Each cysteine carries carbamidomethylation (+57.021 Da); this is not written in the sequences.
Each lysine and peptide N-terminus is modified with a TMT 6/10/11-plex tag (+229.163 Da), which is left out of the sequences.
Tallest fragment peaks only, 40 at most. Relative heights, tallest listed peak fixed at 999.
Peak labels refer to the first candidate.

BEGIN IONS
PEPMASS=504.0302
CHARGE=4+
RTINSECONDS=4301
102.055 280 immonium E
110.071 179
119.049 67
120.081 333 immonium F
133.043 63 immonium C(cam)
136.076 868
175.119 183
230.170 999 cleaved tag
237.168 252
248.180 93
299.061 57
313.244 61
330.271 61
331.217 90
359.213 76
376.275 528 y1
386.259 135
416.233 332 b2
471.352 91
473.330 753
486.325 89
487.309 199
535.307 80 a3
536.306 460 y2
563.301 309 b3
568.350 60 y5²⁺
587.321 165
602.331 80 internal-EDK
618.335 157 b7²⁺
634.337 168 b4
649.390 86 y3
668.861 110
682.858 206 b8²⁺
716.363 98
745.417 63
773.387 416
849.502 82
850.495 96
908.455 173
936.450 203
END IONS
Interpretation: ADFAEDKEICK
Chance of being right: 0.99
Molecular formula: C80[13C]12H148N17[15N]3O27S
Monoisotopic mass: 2012.0857 Da
Precursor mass error: +3.0 ppm
Bond coverage: 8 of 10
Species: Equus caballus
Precursor neutral mass: 2012.092 Da

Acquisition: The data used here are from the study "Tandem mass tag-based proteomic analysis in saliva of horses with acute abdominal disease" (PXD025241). The sample material stems from Equus caballus. Recorded for this sample: material: saliva; mixed conditions: acute abdominal disease and healthy horses with pooled internal standard. enzyme=trypsin. Analysis was carried out on Q Exactive Plus.